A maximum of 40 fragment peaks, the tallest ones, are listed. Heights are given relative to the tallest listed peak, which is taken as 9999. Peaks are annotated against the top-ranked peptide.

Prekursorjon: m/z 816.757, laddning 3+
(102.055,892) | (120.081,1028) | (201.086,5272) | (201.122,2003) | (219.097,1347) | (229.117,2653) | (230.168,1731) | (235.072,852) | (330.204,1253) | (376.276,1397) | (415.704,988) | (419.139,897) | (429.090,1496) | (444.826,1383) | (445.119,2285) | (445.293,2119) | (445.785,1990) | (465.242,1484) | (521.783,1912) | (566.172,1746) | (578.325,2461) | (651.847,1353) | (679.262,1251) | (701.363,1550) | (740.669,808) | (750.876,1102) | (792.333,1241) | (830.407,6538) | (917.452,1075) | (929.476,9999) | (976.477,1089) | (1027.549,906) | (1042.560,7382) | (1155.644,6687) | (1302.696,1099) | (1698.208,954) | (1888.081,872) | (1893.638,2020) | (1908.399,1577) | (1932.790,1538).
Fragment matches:
219.097,y2 +EA
701.363,b4
830.407,b5 +E
929.476,b6 +V
1042.560,b7 +L
1155.644,b8 +I
201.086,y2-H2O
201.122,EV-CO internal
229.117,EV internal
235.072,M[Oxidation]S internal
419.139,SESD internal
102.055,immonium E
230.168,cleaved tag
Sequence: [TMT6plex]-IDNEEVLIM[Oxidation]SESDILAIVEA (confidence 90%)
Mods: a TMT 6/10/11-plex tag on the N-terminus and oxidation on M9 | Chemical formula: C103[13C]4H179N22[15N]O39S | Calculated mass: 2447.2556 Da | Backbone bonds with an ion: 6 of 19 | Stretches of unproven order: I1-E4, M9-V18, E19-A20

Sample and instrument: Digest: trypsin. Spectra were acquired by HCD fragmentation.